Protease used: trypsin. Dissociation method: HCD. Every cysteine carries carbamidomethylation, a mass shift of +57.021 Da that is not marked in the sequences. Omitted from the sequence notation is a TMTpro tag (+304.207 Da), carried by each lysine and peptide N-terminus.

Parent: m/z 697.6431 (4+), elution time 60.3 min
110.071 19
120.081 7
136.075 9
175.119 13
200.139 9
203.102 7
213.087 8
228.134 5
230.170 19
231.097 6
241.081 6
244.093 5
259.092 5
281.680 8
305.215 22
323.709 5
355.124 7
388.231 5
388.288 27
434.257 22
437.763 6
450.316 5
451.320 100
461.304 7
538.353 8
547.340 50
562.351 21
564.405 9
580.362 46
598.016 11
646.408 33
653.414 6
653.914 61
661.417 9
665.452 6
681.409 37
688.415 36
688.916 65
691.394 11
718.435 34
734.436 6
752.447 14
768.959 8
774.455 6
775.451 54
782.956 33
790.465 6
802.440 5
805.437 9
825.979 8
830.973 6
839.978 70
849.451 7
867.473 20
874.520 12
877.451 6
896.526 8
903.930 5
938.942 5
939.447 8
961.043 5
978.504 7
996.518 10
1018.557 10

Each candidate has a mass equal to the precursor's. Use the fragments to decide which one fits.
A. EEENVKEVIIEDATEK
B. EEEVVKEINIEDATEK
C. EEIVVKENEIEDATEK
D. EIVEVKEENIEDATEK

Answer: D

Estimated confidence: 99%
Assignments:
451.320,y1
580.362,y2
681.409,y3
752.447,y4
867.473,y5
996.518,y6
434.257,b1
547.340,b2
646.408,b3
775.451,b4
874.520,b5
653.914,b6(2+)
718.435,b7(2+)
782.956,b8(2+)
839.978,b9(2+)
896.526,b10(2+)
961.043,b11(2+)
1018.557,b12(2+)
562.351,y2-H2O
281.680,y2-H2O(2+)
734.436,y4-H2O
978.504,y6-H2O
830.973,b9-H2O(2+)
200.139,internal NI-CO
203.102,internal TE-CO
213.087,internal TE-H2O
228.134,internal NI
231.097,internal TE
241.081,internal EE-H2O
244.093,internal EN
259.092,internal EE
661.417,internal EVK
691.394,internal KEE
790.465,internal EVKE
805.437,internal KEEN
305.215,intact tag